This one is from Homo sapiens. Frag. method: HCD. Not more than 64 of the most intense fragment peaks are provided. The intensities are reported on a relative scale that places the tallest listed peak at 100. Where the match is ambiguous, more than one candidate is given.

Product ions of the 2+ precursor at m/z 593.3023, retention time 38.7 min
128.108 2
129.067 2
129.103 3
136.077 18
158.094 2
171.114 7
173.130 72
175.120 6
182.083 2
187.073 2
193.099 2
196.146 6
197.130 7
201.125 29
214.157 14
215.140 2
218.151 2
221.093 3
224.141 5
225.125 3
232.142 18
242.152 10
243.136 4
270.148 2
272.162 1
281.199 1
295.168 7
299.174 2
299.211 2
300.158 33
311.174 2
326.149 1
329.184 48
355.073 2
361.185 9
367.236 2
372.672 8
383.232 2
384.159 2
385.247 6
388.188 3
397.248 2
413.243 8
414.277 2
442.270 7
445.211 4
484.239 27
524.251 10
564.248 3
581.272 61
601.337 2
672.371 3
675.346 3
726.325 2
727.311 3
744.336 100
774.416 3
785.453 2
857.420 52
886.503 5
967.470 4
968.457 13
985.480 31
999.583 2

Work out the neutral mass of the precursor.
In daltons, 1184.590, from (m/z − 1.00728) × 2.

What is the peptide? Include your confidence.
SIQIYGYEGR
How sure: 99%

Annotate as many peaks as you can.
Y immonium at 136.077, y1-NH3 at 158.094, a2 at 173.130, y1 at 175.120, internal EG at 187.073, internal YG-CO at 193.099, b2 at 201.125, internal IQ-CO at 214.157, internal YG at 221.093, y2 at 232.142, internal IQ at 242.152, b3-H2O at 311.174, b3 at 329.184, y3 at 361.185, y6^2+ at 372.672, internal YGY at 384.159, a4 at 414.277, b4 at 442.270, y8-H2O^2+ at 484.239, y4 at 524.251, y5-NH3 at 564.248, y5 at 581.272, y6-H2O at 726.325, y6-NH3 at 727.311, y6 at 744.336, y7 at 857.420, y8-H2O at 967.470, y8-NH3 at 968.457, y8 at 985.480

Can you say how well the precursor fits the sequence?
Calc. m/z 593.2986, error +6.3 ppm.

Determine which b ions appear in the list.
b2, b3 and b4.